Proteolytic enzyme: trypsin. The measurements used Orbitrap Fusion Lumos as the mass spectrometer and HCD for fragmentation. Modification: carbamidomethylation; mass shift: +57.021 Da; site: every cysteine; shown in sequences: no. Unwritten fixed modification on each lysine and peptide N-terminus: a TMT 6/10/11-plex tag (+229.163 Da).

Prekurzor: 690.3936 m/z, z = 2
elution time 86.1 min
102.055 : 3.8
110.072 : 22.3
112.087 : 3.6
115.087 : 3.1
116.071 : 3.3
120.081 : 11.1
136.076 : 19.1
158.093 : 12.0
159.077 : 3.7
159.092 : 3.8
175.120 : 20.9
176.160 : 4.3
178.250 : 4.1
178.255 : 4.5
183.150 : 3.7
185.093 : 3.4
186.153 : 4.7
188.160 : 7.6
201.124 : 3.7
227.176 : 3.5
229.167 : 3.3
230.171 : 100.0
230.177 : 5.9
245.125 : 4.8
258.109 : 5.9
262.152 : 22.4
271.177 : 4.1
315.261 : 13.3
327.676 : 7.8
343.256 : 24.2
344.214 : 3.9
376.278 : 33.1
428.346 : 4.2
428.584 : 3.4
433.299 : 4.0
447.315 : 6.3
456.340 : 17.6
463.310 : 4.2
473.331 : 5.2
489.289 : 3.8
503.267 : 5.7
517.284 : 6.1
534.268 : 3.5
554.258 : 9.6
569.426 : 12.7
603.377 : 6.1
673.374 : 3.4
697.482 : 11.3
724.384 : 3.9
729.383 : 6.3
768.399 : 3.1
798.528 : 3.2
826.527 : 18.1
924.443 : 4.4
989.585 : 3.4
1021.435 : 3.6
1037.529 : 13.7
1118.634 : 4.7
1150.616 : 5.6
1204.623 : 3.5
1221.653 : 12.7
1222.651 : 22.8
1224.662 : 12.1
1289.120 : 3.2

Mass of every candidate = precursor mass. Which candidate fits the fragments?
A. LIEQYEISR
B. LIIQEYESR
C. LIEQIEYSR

B, i.e. LIIQEYESR.

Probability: 0.99
Matched peaks: 102.055 is immonium E | 112.087 is immonium R-NH3 | 136.076 is immonium Y | 158.093 is y1-NH3 | 175.120 is y1 | 230.171 is tag ion | 245.125 is y2-NH3 | 262.152 is y2 | 315.261 is a1 | 343.256 is b1 | 428.346 is a2 | 456.340 is b2 | 554.258 is y4 | 569.426 is b3 | 697.482 is b4 | 798.528 is a5 | 826.527 is b5 | 924.443 is y7 | 989.585 is b6 | 1037.529 is y8 | 1118.634 is b7